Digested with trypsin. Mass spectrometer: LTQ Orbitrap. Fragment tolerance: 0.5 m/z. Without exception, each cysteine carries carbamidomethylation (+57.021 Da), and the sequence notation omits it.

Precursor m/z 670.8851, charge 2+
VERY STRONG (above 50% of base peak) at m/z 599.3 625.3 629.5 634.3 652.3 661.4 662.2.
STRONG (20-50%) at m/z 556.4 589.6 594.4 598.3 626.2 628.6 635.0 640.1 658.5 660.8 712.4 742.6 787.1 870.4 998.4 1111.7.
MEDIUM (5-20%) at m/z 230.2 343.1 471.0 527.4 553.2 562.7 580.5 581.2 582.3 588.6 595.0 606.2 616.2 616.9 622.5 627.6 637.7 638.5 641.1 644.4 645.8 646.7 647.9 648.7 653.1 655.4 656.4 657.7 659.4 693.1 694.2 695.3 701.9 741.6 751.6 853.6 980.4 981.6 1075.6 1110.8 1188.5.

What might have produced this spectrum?
1. TQIQQLPEHIK[Label:13C(6)], 0.99

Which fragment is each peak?
230.2 [b2+]; 343.1 [b3+]; 471.0 [b4+]; 556.4 [y9++]; 581.2 [b5-H2O+]; 595.0 [b10++]; 599.3 [b5+]; 629.5 [y5+]; 661.4 [precursor-H2O++]; 712.4 [b6+]; 742.6 [y6+]; 853.6 [y7-NH3+]; 870.4 [y7+]; 981.6 [y8-NH3+]; 998.4 [y8+]; 1075.6 [b9+]; 1111.7 [y9+]; 1188.5 [b10+]